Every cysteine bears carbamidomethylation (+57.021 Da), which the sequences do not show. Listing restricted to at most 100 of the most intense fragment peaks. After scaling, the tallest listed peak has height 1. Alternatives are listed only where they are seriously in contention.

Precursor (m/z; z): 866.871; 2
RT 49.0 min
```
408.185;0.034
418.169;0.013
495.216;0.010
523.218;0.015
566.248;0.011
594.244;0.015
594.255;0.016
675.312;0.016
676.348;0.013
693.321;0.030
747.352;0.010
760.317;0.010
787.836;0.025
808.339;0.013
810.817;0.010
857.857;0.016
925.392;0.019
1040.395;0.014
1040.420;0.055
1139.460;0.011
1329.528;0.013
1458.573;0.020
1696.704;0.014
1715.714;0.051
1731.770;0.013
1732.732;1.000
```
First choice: GTGGYSAVDN(+0.98)DIDEYR
P(correct): 0.75
Other possibilities: GTGGYSAVDNDIDEYR(+0.98), 0.05
The site of the modification is ambiguous.
Peak labels for the first candidate: b5-H2O = 418.169; b6 = 523.218; b7 = 594.255; b8-H2O = 675.312; b8 = 693.321; y14++ = 787.836; b9 = 808.339; prec-H2O++ = 857.857; y7 = 925.392; y8 = 1040.420; prec = 1732.732

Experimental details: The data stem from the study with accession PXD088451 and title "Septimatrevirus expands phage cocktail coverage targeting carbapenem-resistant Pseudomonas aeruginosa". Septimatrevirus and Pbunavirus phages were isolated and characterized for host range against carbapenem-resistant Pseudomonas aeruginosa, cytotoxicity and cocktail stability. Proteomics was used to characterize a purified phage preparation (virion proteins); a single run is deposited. Protease used: trypsin. Source instrument: timsTOF HT.